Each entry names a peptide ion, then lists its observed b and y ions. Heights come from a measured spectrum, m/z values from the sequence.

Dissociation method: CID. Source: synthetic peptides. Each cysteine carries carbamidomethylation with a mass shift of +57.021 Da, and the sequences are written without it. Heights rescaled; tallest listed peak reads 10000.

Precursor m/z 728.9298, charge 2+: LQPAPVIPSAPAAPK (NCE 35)
242.15 : 600 "b2",
410.24 : 500 "b4",
483.29 : 100 "y5",
524.31 : 1500 "y11 2+",
608.36 : 10000 "y13 2+",
719.45 : 600 "b7",
738.41 : 1400 "y8",
851.50 : 200 "y9",
1047.62 : 2100 "y11",
1215.71 : 1899 "y13"

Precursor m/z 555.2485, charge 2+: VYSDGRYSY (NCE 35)
182.08 : 400 "y1",
263.14 : 1899 "b2",
269.11 : 300 "y2",
323.15 : 100 "y5 2+",
339.66 : 100 "b6 2+",
350.17 : 600 "b3",
380.67 : 200 "y6 2+",
421.20 : 200 "b7 2+",
424.18 : 300 "y7 2+",
432.18 : 300 "y3",
465.20 : 1400 "b4",
505.71 : 1801 "y8 2+",
522.22 : 1100 "b5",
588.28 : 100 "y4",
645.30 : 900 "y5",
678.32 : 200 "b6",
760.33 : 1200 "y6",
841.38 : 700 "b7",
847.36 : 10000 "y7",
928.42 : 1300 "b8",
1010.42 : 300 "y8"

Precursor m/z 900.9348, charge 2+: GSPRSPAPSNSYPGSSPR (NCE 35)
272.17 : 378 "y2",
359.20 : 378 "y3",
398.21 : 1510 "b4",
485.25 : 1510 "b5",
503.26 : 378 "y5",
574.77 : 566 "y11 2+",
582.30 : 378 "b6",
600.31 : 4717 "y6",
601.28 : 566 "b12 2+",
653.34 : 1887 "b7",
658.82 : 378 "y13 2+",
678.32 : 378 "b14 2+",
702.33 : 378 "y14 2+",
750.39 : 189 "b8",
763.37 : 2264 "y7",
765.35 : 378 "b16 2+",
780.38 : 378 "y15 2+",
813.88 : 566 "b17 2+",
828.91 : 3962 "y16 2+",
837.42 : 944 "b9",
850.41 : 2075 "y8",
872.42 : 566 "y17 2+",
951.46 : 755 "b10",
964.45 : 755 "y9",
1038.50 : 566 "b11",
1051.48 : 189 "y10",
1148.53 : 6040 "y11",
1201.56 : 4717 "b12",
1219.57 : 944 "y12",
1298.61 : 566 "b13",
1316.62 : 10000 "y13",
1355.63 : 944 "b14",
1403.66 : 5659 "y14",
1442.67 : 944 "b15",
1529.70 : 1510 "b16",
1626.75 : 566 "b17"

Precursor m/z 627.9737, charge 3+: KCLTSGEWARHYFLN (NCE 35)
246.14 : 600 "y2",
393.21 : 300 "y3",
503.26 : 200 "b4",
553.78 : 1200 "y8 2+",
556.28 : 500 "y4",
590.30 : 700 "b5",
595.29 : 600 "b10 2+",
647.32 : 100 "b6",
663.82 : 2700 "b11 2+",
690.33 : 200 "y11 2+",
693.34 : 300 "y5",
740.85 : 800 "y12 2+",
745.35 : 5000 "b12 2+",
776.36 : 600 "b7",
797.39 : 1899 "y13 2+",
818.89 : 10000 "b13 2+",
849.44 : 200 "y6",
875.43 : 5298 "b14 2+",
877.41 : 8501 "y14 2+",
920.47 : 200 "y7"

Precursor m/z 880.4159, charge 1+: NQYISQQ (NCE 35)
275.14 : 200 "y2",
362.17 : 1200 "y3",
406.17 : 10000 "b3",
475.25 : 2600 "y4",
519.26 : 9800 "b4",
606.29 : 2400 "b5",
638.31 : 4600 "y5",
734.35 : 6001 "b6",
766.37 : 700 "y6"

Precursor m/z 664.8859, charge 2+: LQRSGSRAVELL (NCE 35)
242.15 : 400 "b2",
245.19 : 200 "y2",
393.22 : 900 "b7 2+",
394.24 : 200 "y7 2+",
398.25 : 700 "b3",
422.75 : 100 "y8 2+",
428.74 : 300 "b8 2+",
478.28 : 700 "b9 2+",
485.28 : 400 "b4",
542.80 : 8198 "b10 2+",
544.33 : 900 "y5",
599.34 : 2900 "b11 2+",
608.34 : 10000 "y11 2+",
629.34 : 300 "b6",
700.44 : 200 "y6",
844.49 : 700 "y8",
931.52 : 1899 "y9"

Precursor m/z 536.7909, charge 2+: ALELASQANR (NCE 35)
175.12 : 448 "y1",
185.13 : 1493 "b2",
289.16 : 2986 "y2",
314.17 : 1940 "b3",
360.20 : 3879 "y3",
427.26 : 3730 "b4",
444.73 : 3135 "y8 2+",
488.26 : 2537 "y4",
498.29 : 6719 "b5",
501.27 : 746 "y9 2+",
575.29 : 10000 "y5",
585.32 : 1493 "b6",
646.33 : 6567 "y6",
713.38 : 2537 "b7",
759.41 : 4031 "y7",
784.42 : 3582 "b8",
888.45 : 2239 "y8",
898.46 : 1343 "b9"

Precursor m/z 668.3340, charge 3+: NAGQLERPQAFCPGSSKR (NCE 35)
243.11 : 200 "b3",
316.18 : 600 "y6 2+",
371.17 : 600 "b4",
390.25 : 200 "y3",
396.20 : 400 "y7 2+",
433.73 : 200 "b8 2+",
469.73 : 400 "y8 2+",
477.28 : 200 "y4",
484.25 : 600 "b5",
497.76 : 500 "b9 2+",
505.25 : 600 "y9 2+",
533.28 : 1000 "b10 2+",
534.30 : 500 "y5",
569.28 : 400 "y10 2+",
606.81 : 2600 "b11 2+",
613.29 : 700 "b6",
617.80 : 2100 "y11 2+",
631.35 : 4299 "y6",
686.82 : 800 "b12 2+",
695.85 : 1899 "y12 2+",
735.35 : 600 "b13 2+",
760.38 : 4399 "y13 2+",
763.86 : 300 "b14 2+",
769.40 : 800 "b7",
791.38 : 1300 "y7",
807.38 : 200 "b15 2+",
816.92 : 7500 "y14 2+",
850.89 : 500 "b16 2+",
866.45 : 200 "b8",
880.95 : 1700 "y15 2+",
909.46 : 10000 "y16 2+",
914.94 : 200 "b17 2+",
938.45 : 500 "y8",
944.98 : 500 "y17 2+",
994.51 : 300 "b9",
1009.49 : 300 "y9",
1065.54 : 300 "b10",
1137.55 : 200 "y10",
1212.61 : 200 "b11",
1234.60 : 200 "y11",
1372.64 : 300 "b12"

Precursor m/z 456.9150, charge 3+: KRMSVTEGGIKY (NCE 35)
182.08 : 3899 "y1",
240.64 : 100 "y4 2+",
269.16 : 400 "y5 2+",
285.20 : 400 "b2",
301.68 : 1000 "b5 2+",
310.18 : 2000 "y2",
333.68 : 300 "y6 2+",
352.20 : 1100 "b6 2+",
384.20 : 1801 "y7 2+",
416.24 : 2700 "b3",
423.26 : 600 "y3",
433.73 : 300 "y8 2+",
445.23 : 6401 "b8 2+",
473.74 : 1000 "b9 2+",
480.28 : 1500 "y4",
503.28 : 300 "b4",
530.28 : 6099 "b10 2+",
537.30 : 7700 "y5",
594.33 : 10000 "b11 2+",
602.34 : 3000 "b5",
620.82 : 700 "y11 2+",
666.35 : 3201 "y6",
703.39 : 600 "b6",
767.39 : 1300 "y7",
832.43 : 300 "b7",
946.48 : 300 "b9",
1059.56 : 1000 "b10"

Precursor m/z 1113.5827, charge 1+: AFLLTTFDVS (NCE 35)
445.28 : 200 "b4",
546.33 : 500 "b5",
568.26 : 200 "y5",
647.38 : 600 "b6",
669.31 : 400 "y6",
782.39 : 300 "y7",
794.44 : 1100 "b7",
895.48 : 1300 "y8",
909.47 : 3101 "b8",
1008.54 : 10000 "b9"

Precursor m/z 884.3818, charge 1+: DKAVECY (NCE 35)
315.17 : 900 "b3",
342.11 : 3000 "y2",
414.23 : 4800 "b4",
471.15 : 1400 "y3",
543.28 : 6802 "b5",
570.22 : 1700 "y4",
641.26 : 2200 "y5",
703.31 : 10000 "b6",
769.35 : 4199 "y6"

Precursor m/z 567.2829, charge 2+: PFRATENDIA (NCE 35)
203.14 : 200 "y2",
401.23 : 400 "b3",
408.70 : 200 "b7 2+",
466.22 : 10000 "b8 2+",
472.27 : 200 "b4",
522.76 : 5200 "b9 2+",
702.36 : 300 "b6",
816.40 : 200 "b7",
931.43 : 1700 "b8"

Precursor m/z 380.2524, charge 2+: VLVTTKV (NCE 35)
118.09 : 200 "y1",
213.16 : 4299 "b2",
246.18 : 100 "y2",
274.18 : 200 "y5 2+",
312.23 : 1000 "b3",
321.71 : 900 "b6 2+",
330.72 : 1100 "y6 2+",
347.23 : 400 "y3",
413.28 : 200 "b4",
448.28 : 2200 "y4",
514.32 : 200 "b5",
547.34 : 10000 "y5",
642.42 : 1000 "b6",
660.43 : 400 "y6"